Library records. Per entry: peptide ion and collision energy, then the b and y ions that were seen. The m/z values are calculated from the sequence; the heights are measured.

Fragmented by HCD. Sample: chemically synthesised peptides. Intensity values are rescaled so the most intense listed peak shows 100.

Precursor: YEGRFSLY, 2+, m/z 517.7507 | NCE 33
182.081, 99 "y(1)"; 293.113, 14 "b(2)"; 295.165, 11 "y(2)";
370.672, 4 "b(6)++"; 382.197, 5 "y(3)"; 506.236, 8 "b(4)";
653.304, 4 "b(5)"; 685.367, 3 "y(5)"; 740.336, 40 "b(6)";
742.388, 100 "y(6)"; 853.420, 54 "b(7)"; 871.431, 63 "y(7)"

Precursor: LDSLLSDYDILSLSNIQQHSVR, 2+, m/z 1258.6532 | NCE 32
175.119, 15 "y(1)"; 229.118, 14 "b(2)"; 274.187, 7 "y(2)";
316.150, 54 "b(3)"; 361.219, 23 "y(3)"; 429.234, 44 "b(4)";
498.278, 32 "y(4)"; 542.318, 16 "b(5)"; 626.337, 24 "y(5)";
629.350, 5 "b(6)"; 634.839, 3 "y(11)++"; 744.377, 9 "b(7)";
747.923, 4 "y(13)++"; 754.395, 35 "y(6)"; 867.480, 13 "y(7)";
886.968, 5 "y(15)++"; 907.441, 10 "b(8)"; 944.482, 3 "y(16)++";
981.522, 24 "y(8)"; 987.998, 4 "y(17)++"; 1022.468, 24 "b(9)";
1044.540, 5 "y(18)++"; 1068.554, 77 "y(9)"; 1135.552, 12 "b(10)";
1144.598, 4 "y(20)++"; 1181.639, 34 "y(10)"; 1248.636, 3 "b(11)";
1268.671, 100 "y(11)"; 1335.668, 3 "b(12)"; 1381.755, 72 "y(12)";
1494.839, 26 "y(13)"; 1609.866, 28 "y(14)"; 1772.929, 17 "y(15)";
1887.956, 10 "y(16)"; 1974.988, 19 "y(17)"

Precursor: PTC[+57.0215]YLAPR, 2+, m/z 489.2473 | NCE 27
175.119, 4 "y(1)"; 199.108, 35 "b(2)"; 272.172, 17 "y(2)";
343.209, 29 "y(3)"; 359.138, 14 "b(3)"; 390.197, 10 "y(6)++";
440.721, 9 "y(7)++"; 456.293, 36 "y(4)"; 522.202, 10 "b(4)";
619.356, 55 "y(5)"; 635.286, 5 "b(5)"; 706.323, 4 "b(6)";
779.387, 100 "y(6)"; 880.435, 65 "y(7)"

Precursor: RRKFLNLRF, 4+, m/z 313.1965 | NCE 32
157.108, 12 "b(2)++"; 166.086, 16 "y(1)"; 196.796, 2 "b(4)+++";
218.139, 2 "y(3)++"; 221.156, 27 "b(3)++"; 272.505, 1 "b(6)+++";
294.690, 22 "b(4)++"; 313.210, 10 "b(2)"; 322.187, 88 "y(2)";
351.232, 41 "b(5)++"; 362.233, 2 "b(8)+++"; 365.226, 3 "y(8)+++";
408.254, 38 "b(6)++"; 435.271, 100 "y(3)"; 441.304, 3 "b(3)";
464.796, 7 "b(7)++"; 549.314, 23 "y(4)"; 588.373, 8 "b(4)"

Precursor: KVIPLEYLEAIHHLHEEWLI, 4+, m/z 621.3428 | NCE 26
132.102, 53 "y(1)"; 228.171, 3 "b(2)"; 245.186, 11 "y(2)";
341.255, 14 "b(3)"; 438.307, 8 "b(4)"; 551.392, 8 "b(5)";
560.308, 1 "y(4)"; 641.688, 4 "b(16)+++"; 680.434, 12 "b(6)";
684.702, 46 "b(17)+++"; 699.370, 4 "y(11)++"; 746.728, 100 "b(18)+++";
752.400, 8 "y(18)+++"; 763.891, 9 "y(12)++"; 784.423, 45 "b(19)+++";
785.423, 12 "y(19)+++"; 820.433, 8 "y(13)++"; 843.497, 7 "b(7)";
897.507, 3 "b(15)++"; 901.965, 7 "y(14)++"; 962.028, 2 "b(16)++";
1026.549, 19 "b(17)++"; 1119.589, 9 "b(18)++"

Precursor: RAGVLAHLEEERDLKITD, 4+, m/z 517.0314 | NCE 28
134.045, 100 "y(1)"; 235.092, 60 "y(2)"; 348.177, 4 "y(3)";
353.211, 60 "b(7)++"; 384.235, 24 "b(4)"; 409.753, 18 "b(8)++";
430.745, 7 "y(7)++"; 454.581, 9 "b(12)+++"; 474.275, 13 "b(9)++";
492.923, 11 "b(13)+++"; 495.267, 73 "y(8)++"; 497.319, 29 "b(5)";
499.923, 60 "y(12)+++"; 523.602, 18 "y(13)+++"; 530.618, 7 "b(14)+++";
538.796, 49 "b(10)++"; 559.788, 9 "y(9)++"; 561.297, 7 "y(14)+++";
568.357, 67 "b(6)"; 573.316, 73 "b(15)+++"; 603.317, 9 "b(11)++";
611.011, 51 "b(16)+++"; 624.309, 31 "y(10)++"; 637.006, 7 "y(17)+++";
644.694, 13 "b(17)+++"; 680.851, 60 "y(11)++"; 681.368, 38 "b(12)++";
705.415, 4 "b(7)"; 749.381, 22 "y(12)++"; 784.899, 9 "y(13)++";
795.423, 4 "b(14)++"; 859.471, 11 "b(15)++"

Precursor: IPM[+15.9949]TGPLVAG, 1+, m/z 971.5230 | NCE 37
147.076, 3 "y(2)"; 211.144, 100 "b(2)"; 246.145, 14 "y(3)";
358.180, 13 "b(3)"; 456.282, 26 "y(5)"; 459.227, 12 "b(4)";
513.303, 8 "y(6)"; 516.249, 26 "b(5)"; 613.301, 45 "b(6)";
614.351, 4 "y(7)"; 726.385, 7 "b(7)"; 825.454, 2 "b(8)";
858.439, 9 "y(9)"

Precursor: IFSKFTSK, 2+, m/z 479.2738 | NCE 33
147.113, 38 "y(1)"; 234.145, 13 "y(2)"; 261.160, 18 "b(2)";
335.193, 19 "y(3)"; 348.192, 2 "b(3)"; 349.198, 6 "y(6)++";
422.732, 30 "y(7)++"; 482.261, 32 "y(4)"; 610.356, 17 "y(5)";
623.355, 2 "b(5)"; 697.388, 100 "y(6)"; 811.435, 3 "b(7)";
844.456, 67 "y(7)"

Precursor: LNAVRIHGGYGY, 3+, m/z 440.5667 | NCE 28
182.081, 81 "y(1)"; 228.134, 13 "b(2)"; 239.103, 24 "y(2)";
299.171, 4 "b(3)"; 402.166, 1 "y(3)"; 402.746, 9 "b(7)++";
431.256, 9 "b(8)++"; 459.767, 43 "b(9)++"; 511.264, 2 "y(9)++";
516.209, 2 "y(5)"; 541.299, 29 "b(10)++"; 546.783, 19 "y(10)++";
569.809, 100 "b(11)++"; 603.804, 42 "y(11)++"; 667.425, 3 "b(6)";
804.484, 4 "b(7)"; 918.527, 2 "b(9)"

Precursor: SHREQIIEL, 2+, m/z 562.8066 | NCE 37
132.102, 21 "y(1)"; 225.098, 11 "b(2)"; 255.625, 2 "b(4)++";
261.145, 3 "y(2)"; 319.654, 96 "b(5)++"; 376.196, 46 "b(6)++";
381.199, 7 "b(3)"; 432.738, 8 "b(7)++"; 497.259, 2 "b(8)++";
510.242, 13 "b(4)"; 638.300, 100 "b(5)"; 751.385, 93 "b(6)";
864.469, 23 "b(7)"; 900.515, 6 "y(7)"; 993.511, 14 "b(8)"

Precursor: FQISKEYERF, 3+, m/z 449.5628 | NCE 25
166.086, 6 "y(1)"; 276.134, 26 "b(2)"; 322.187, 3 "y(2)";
389.218, 1 "b(3)"; 436.219, 13 "y(6)++"; 451.230, 5 "y(3)";
479.735, 32 "y(7)++"; 536.277, 100 "y(8)++"; 591.301, 18 "b(9)++";
600.306, 28 "y(9)++"; 614.293, 13 "y(4)"; 733.388, 1 "b(6)";
743.336, 16 "y(5)"; 871.431, 5 "y(6)"; 958.463, 8 "y(7)"

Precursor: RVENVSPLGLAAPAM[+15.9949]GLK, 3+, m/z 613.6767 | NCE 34
147.113, 14 "y(1)"; 159.113, 1 "y(3)++"; 260.197, 6 "y(2)";
299.669, 2 "b(5)++"; 316.675, 18 "y(6)++"; 317.218, 5 "y(3)";
343.185, 8 "b(6)++"; 352.194, 4 "y(7)++"; 385.219, 5 "b(3)";
391.711, 9 "b(7)++"; 448.253, 8 "b(8)++"; 464.254, 6 "y(4)";
476.764, 16 "b(9)++"; 499.262, 14 "b(4)"; 533.306, 5 "b(10)++";
535.291, 5 "y(5)"; 568.825, 2 "b(11)++"; 577.834, 2 "y(12)++";
598.331, 24 "b(5)"; 604.343, 1 "b(12)++"; 632.344, 62 "y(6)";
685.363, 72 "b(6)"; 703.381, 31 "y(7)"; 774.418, 28 "y(8)";
782.416, 1 "b(7)"; 887.502, 5 "y(9)"; 895.500, 14 "b(8)";
944.523, 15 "y(10)"; 952.521, 100 "b(9)"; 1065.605, 11 "b(10)";
1136.642, 2 "b(11)"; 1154.660, 2 "y(12)"; 1207.679, 2 "b(12)"

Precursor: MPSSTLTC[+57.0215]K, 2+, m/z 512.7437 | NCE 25
147.113, 4 "y(1)"; 229.101, 7 "b(2)"; 307.143, 3 "y(2)";
316.133, 4 "b(3)"; 408.191, 5 "y(3)"; 447.223, 100 "y(8)++";
521.275, 3 "y(4)"; 622.323, 5 "y(5)"; 709.355, 9 "y(6)";
796.387, 35 "y(7)"; 893.440, 53 "y(8)"